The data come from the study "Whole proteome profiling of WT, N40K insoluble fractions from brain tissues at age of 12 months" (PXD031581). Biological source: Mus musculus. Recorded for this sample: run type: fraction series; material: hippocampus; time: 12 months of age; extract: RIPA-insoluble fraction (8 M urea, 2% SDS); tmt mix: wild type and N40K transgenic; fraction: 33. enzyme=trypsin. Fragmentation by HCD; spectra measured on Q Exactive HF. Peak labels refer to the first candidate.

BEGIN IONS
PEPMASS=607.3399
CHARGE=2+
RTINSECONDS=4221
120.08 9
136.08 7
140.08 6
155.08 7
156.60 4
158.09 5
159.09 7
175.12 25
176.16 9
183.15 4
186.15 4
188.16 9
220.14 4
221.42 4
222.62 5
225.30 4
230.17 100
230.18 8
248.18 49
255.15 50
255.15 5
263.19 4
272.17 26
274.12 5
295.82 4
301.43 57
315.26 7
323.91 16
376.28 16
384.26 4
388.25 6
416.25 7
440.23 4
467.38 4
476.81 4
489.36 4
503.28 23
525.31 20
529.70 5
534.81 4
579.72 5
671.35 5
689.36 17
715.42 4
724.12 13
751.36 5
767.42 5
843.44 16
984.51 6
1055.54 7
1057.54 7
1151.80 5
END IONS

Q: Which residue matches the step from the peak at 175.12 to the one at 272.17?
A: Observed difference: 97.05. Matching residue: proline (P). Residue mass: 97.05.

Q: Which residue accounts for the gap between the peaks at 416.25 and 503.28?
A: The interval measures 87.03 and matches serine (S), residue mass 87.03.

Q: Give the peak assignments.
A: 175.12: y1 +R, 272.17: y2 +P, 525.31: y5 +PGV, 416.25: b1 +[+229.1629]-W, 503.28: b2 +S, 689.36: b3 +W, 843.44: b5 +PG, 158.09: y1-NH3, 255.15: y2-NH3, 671.35: b3-H2O, 388.25: a1, 440.23: WPGV internal, 159.09: W immonium, 230.17: intact tag

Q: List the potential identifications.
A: [+229.1629]-WSWPGVPR (prob. 99%)